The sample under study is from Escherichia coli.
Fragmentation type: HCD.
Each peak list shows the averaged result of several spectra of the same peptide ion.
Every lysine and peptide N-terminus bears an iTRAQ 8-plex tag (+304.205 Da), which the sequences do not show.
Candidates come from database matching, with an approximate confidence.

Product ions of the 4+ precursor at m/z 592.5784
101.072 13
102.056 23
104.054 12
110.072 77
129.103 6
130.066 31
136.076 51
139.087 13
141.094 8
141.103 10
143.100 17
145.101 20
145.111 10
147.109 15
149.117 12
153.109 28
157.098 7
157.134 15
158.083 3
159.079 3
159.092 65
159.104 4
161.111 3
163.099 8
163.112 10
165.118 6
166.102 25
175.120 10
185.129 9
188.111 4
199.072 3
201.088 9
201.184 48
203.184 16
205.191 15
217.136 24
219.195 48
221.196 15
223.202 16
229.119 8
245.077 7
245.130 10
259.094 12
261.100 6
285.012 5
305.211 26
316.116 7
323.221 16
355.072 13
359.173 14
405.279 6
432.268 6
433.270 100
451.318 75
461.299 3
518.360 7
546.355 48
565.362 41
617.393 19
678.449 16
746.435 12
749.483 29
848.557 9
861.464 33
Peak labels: 433.27: b1, 451.32: y1, 159.09: imm W, 546.36: b2, 565.36: y2, 861.46: b5, 749.48: y4, 305.21: cleaved tag, 102.06: imm E, 617.39: b3, 678.45: y3, 359.17: internal PFN, 101.07: imm Q, 746.44: b4, 848.56: y5, 518.36: a2, 316.12: internal AED, 405.28: a1
Candidates, best first:
- QLAEDPFNNWVALNK (confident)
PTMs: only the fixed ones; Explained intensity: 44%; Bonds covered: 10 of 14; Protein's organism: Escherichia coli